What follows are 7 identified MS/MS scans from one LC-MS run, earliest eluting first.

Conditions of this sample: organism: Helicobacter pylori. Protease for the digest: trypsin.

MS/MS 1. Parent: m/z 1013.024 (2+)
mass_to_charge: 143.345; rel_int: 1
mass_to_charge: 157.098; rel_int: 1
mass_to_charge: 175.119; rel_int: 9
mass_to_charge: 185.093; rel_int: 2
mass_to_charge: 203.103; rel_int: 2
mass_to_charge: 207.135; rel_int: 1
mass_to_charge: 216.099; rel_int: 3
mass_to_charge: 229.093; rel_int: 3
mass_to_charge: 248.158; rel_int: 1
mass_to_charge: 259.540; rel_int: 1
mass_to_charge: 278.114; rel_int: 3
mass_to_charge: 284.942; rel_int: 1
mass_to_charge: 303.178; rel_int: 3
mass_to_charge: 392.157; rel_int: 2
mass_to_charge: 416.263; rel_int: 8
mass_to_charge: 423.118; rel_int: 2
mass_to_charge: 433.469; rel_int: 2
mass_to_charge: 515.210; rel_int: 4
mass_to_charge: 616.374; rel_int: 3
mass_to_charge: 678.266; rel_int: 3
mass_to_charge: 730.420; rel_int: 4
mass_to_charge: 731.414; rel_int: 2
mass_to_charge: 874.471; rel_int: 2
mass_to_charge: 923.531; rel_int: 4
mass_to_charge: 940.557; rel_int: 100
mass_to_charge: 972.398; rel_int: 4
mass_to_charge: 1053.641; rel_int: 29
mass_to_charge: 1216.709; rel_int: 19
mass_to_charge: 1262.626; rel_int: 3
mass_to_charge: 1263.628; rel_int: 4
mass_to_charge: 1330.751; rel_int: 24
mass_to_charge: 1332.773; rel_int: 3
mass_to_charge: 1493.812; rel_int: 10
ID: TTTNNYNYLPLNSILQR (almost certain)
Modifications: none
Calculated monoisotopic mass: 2024.0327 Da
Fragment annotation:
| m/z | ion |
|---|---|
| 175.119 | y1 |
| 303.178 | y2 |
| 416.263 | y3 |
| 616.374 | y5 |
| 730.420 | y6 |
| 940.557 | y8 |
| 1053.641 | y9 |
| 1216.709 | y10 |
| 1330.751 | y11 |
| 1493.812 | y12 |
| 203.103 | b2 |
| 972.398 | b8 |
| 923.531 | y8-NH3 |
| 185.093 | b2-H2O |
| 515.210 | b5-NH3 |
| 216.099 | TN internal |
| 229.093 | NN internal |
| 278.114 | NY internal |
| 392.157 | NNY internal |

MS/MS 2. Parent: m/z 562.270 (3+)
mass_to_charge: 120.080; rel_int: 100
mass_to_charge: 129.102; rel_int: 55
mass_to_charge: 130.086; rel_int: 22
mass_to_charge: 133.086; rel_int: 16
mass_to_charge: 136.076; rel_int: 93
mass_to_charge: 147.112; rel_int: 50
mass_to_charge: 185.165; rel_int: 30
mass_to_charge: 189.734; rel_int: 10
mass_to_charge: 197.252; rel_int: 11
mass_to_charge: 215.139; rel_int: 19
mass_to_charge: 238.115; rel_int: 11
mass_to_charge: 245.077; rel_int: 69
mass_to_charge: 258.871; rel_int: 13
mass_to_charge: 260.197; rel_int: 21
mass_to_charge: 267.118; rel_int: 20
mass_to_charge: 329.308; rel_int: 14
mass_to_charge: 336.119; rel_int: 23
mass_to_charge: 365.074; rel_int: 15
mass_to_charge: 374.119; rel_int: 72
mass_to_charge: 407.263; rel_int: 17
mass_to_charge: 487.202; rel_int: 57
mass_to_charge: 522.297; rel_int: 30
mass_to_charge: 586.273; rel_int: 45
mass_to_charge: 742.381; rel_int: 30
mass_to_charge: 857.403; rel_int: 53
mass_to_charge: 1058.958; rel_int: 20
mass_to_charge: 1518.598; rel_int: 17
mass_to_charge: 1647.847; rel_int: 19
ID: VLDEELEDGYDFLK (almost certain)
Modifications: none
Calculated monoisotopic mass: 1683.7879 Da
Fragment annotation:
| m/z | ion |
|---|---|
| 147.112 | y1 |
| 260.197 | y2 |
| 407.263 | y3 |
| 522.297 | y4 |
| 742.381 | y6 |
| 857.403 | y7 |
| 586.273 | b5 |
| 129.102 | y1-H2O |
| 130.086 | y1-NH3 |
| 185.165 | a2 |
| 245.077 | DE internal |
| 336.119 | DGY internal |
| 374.119 | DEE internal |
| 487.202 | LDEE internal |
| 120.080 | imm F |
| 136.076 | imm Y |

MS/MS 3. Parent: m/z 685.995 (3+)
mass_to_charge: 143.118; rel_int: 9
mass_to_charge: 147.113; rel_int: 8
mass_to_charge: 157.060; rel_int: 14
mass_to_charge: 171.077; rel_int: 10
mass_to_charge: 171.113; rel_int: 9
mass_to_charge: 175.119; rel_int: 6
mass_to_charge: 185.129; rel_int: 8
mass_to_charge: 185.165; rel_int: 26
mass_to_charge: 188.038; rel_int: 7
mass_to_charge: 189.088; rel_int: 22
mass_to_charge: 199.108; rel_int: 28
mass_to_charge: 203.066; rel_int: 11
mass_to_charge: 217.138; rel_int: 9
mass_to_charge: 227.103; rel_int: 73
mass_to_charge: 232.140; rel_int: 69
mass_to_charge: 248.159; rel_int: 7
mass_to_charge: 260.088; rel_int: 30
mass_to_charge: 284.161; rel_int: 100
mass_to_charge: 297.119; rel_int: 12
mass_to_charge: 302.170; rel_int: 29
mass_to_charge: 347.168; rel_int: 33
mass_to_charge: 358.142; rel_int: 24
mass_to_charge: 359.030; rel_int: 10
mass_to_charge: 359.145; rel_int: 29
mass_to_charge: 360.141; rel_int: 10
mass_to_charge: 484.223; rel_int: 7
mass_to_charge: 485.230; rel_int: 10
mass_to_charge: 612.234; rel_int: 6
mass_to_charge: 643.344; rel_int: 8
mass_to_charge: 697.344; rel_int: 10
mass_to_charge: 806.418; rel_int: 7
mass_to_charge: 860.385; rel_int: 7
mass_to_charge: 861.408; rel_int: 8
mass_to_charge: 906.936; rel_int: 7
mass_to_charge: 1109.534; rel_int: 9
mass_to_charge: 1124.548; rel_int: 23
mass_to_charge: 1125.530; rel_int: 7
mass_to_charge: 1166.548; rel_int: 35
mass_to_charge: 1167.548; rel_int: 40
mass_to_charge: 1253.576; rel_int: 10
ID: SDGM[+15.9949]LAVIENETHTFFTK (highly likely)
Modifications: oxidation on M4
Calculated monoisotopic mass: 2054.9619 Da
Fragment annotation:
| m/z | ion |
|---|---|
| 147.113 | y1 |
| 248.159 | y2 |
| 643.344 | y5 |
| 1253.576 | y10 |
| 203.066 | b2 |
| 260.088 | b3 |

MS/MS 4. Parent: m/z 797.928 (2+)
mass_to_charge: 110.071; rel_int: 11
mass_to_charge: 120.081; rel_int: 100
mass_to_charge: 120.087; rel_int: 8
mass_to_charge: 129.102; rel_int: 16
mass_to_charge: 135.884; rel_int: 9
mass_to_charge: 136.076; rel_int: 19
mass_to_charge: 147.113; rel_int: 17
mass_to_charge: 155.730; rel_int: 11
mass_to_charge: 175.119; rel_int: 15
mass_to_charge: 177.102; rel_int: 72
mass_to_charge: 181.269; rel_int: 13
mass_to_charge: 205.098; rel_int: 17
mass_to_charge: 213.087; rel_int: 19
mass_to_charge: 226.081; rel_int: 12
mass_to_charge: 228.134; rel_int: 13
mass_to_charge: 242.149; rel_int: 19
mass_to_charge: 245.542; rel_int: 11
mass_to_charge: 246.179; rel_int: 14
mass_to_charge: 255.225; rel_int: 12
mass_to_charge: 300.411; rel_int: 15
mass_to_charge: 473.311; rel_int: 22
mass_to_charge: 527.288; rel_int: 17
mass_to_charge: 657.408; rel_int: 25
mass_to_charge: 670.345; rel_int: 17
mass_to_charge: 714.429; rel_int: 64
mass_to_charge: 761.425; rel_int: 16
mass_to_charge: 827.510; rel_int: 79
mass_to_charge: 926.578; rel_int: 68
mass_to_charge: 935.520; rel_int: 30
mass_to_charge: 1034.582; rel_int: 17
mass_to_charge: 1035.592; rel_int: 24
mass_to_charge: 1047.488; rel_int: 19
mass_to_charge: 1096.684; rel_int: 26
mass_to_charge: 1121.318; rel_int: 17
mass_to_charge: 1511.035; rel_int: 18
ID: GFENLVYADIVQVK (highly likely)
Modifications: none
Calculated monoisotopic mass: 1593.8403 Da
Fragment annotation:
| m/z | ion |
|---|---|
| 147.113 | y1 |
| 246.179 | y2 |
| 473.311 | y4 |
| 935.520 | y8 |
| 1034.582 | y9 |
| 205.098 | b2 |
| 129.102 | y1-H2O |
| 177.102 | a2 |
| 120.081 | imm F |
| 136.076 | imm Y |

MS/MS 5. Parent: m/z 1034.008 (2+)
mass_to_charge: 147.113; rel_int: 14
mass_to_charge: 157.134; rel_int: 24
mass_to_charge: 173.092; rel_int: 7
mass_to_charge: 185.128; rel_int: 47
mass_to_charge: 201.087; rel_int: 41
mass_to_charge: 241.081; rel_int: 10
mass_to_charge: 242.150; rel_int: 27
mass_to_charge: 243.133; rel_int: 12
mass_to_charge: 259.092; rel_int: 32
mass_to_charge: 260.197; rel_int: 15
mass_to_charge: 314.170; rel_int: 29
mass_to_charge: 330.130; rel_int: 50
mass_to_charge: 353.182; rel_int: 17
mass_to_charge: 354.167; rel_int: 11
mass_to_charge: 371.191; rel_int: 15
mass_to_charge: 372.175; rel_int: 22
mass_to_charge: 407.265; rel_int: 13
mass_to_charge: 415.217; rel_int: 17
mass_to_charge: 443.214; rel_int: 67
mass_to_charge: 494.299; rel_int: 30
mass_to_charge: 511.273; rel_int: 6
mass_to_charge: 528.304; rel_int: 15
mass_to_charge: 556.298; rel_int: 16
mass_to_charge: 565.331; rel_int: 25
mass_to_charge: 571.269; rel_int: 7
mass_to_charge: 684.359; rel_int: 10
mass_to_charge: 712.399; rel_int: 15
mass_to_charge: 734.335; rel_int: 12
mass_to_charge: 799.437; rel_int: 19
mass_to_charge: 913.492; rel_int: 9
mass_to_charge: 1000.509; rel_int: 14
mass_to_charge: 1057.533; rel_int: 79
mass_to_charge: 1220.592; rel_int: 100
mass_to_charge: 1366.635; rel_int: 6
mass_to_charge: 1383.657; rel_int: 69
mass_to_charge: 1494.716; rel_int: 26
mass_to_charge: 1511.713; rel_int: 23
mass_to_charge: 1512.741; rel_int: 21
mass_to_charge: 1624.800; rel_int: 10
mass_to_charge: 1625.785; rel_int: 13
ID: IAEELQYYGSNSFASFIK (almost certain)
Modifications: none
Calculated monoisotopic mass: 2065.9997 Da
Fragment annotation:
| m/z | ion |
|---|---|
| 147.113 | y1 |
| 260.197 | y2 |
| 407.265 | y3 |
| 494.299 | y4 |
| 565.331 | y5 |
| 712.399 | y6 |
| 799.437 | y7 |
| 1000.509 | y9 |
| 1057.533 | y10 |
| 1220.592 | y11 |
| 1383.657 | y12 |
| 1511.713 | y13 |
| 1624.800 | y14 |
| 185.128 | b2 |
| 314.170 | b3 |
| 443.214 | b4 |
| 556.298 | b5 |
| 684.359 | b6 |
| 1366.635 | y12-NH3 |
| 157.134 | a2 |
| 415.217 | a4 |
| 528.304 | a5 |
| 173.092 | AE-CO internal |
| 201.087 | AE internal |
| 241.081 | EE-H2O internal |
| 242.150 | LQ internal |
| 243.133 | EL internal |
| 259.092 | EE internal |
| 330.130 | AEE internal |
| 353.182 | ELQ-H2O internal |
| 354.167 | EEL-H2O internal |
| 371.191 | ELQ internal |
| 372.175 | EEL internal |

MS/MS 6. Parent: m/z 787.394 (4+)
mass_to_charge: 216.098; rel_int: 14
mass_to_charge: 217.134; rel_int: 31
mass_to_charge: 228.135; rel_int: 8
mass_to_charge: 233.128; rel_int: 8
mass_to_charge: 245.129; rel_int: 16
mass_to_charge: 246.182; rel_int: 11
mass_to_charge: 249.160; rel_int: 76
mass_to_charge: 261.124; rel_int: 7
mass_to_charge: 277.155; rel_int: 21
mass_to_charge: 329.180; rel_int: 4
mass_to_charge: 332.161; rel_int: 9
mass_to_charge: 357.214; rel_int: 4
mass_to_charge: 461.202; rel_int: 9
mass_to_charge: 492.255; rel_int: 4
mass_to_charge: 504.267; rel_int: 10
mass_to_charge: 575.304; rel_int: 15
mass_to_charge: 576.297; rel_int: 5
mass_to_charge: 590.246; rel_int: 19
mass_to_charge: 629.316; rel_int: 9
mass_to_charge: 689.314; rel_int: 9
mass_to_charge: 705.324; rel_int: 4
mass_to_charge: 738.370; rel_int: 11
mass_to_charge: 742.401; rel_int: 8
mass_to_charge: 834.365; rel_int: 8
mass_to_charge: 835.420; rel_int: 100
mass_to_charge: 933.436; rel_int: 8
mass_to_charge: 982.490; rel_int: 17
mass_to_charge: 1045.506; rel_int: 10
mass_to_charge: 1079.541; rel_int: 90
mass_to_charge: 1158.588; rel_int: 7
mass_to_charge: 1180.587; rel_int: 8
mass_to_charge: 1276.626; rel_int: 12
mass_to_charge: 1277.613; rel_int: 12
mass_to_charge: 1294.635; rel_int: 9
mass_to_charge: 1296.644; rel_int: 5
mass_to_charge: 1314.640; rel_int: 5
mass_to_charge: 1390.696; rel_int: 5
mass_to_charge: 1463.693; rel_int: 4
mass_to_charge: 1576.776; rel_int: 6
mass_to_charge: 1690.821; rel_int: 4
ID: YLPIGSHHLSTDLSSMLNTPFPYAEEVK (highly likely)
Modifications: none
Calculated monoisotopic mass: 3145.5430 Da
Fragment annotation:
| m/z | ion |
|---|---|
| 246.182 | y2 |
| 504.267 | y4 |
| 575.304 | y5 |
| 738.370 | y6 |
| 835.420 | y7 |
| 982.490 | y8 |
| 1079.541 | y9 |
| 1180.587 | y10 |
| 1294.635 | y11 |
| 277.155 | b2 |
| 357.214 | y3-H2O |
| 1276.626 | y11-H2O |
| 1277.613 | y11-NH3 |
| 1390.696 | y12-NH3 |
| 249.160 | a2 |
| 216.098 | NT internal |
| 217.134 | PF-CO internal |
| 228.135 | LN internal |
| 233.128 | PY-CO internal |
| 245.129 | PF internal |
| 261.124 | PY internal |
| 329.180 | LNT internal |
| 332.161 | PYA internal |
| 461.202 | PYAE internal |
| 492.255 | PIGSH internal |
| 590.246 | PYAEE internal |
| 629.316 | PIGSHH internal |
| 689.314 | PYAEEV internal |
| 705.324 | PFPYAE internal |

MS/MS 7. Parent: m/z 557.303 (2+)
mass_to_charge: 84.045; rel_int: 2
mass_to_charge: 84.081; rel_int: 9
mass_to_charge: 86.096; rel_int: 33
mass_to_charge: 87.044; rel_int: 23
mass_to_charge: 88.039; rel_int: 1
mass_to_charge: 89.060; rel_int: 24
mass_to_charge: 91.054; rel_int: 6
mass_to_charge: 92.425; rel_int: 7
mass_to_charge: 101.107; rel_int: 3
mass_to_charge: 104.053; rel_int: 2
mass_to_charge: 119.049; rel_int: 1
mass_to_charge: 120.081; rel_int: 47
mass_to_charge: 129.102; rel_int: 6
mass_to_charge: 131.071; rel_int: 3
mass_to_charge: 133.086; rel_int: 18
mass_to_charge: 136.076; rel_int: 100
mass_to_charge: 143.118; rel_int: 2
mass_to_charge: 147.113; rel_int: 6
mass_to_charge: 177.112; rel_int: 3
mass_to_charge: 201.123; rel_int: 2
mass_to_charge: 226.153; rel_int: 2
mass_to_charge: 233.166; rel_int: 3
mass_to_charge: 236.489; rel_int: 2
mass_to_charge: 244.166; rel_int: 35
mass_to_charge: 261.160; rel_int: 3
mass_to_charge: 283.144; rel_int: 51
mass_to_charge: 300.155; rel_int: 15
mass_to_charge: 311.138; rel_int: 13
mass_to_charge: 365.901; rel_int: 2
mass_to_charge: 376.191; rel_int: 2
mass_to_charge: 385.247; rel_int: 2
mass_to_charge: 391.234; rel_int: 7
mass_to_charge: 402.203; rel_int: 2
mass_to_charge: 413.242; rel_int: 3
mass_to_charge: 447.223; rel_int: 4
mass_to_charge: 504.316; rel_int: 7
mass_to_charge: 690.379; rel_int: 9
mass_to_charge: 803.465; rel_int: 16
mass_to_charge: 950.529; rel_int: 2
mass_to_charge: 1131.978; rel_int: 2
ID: YFLADLFPK (almost certain)
Modifications: none
Calculated monoisotopic mass: 1112.5906 Da
Fragment annotation:
| m/z | ion |
|---|---|
| 147.113 | y1 |
| 244.166 | y2 |
| 391.234 | y3 |
| 504.316 | y4 |
| 690.379 | y6 |
| 803.465 | y7 |
| 950.529 | y8 |
| 311.138 | b2 |
| 129.102 | y1-H2O |
| 226.153 | y2-H2O |
| 283.144 | a2 |
| 233.166 | FL-CO internal |
| 261.160 | FL internal |
| 300.155 | LAD internal |
| 413.242 | LADL internal |
| 447.223 | FLAD internal |
| 84.081 | imm K-NH3 |
| 86.096 | imm L/I |
| 88.039 | imm D |
| 101.107 | imm K |
| 120.081 | imm F |
| 136.076 | imm Y |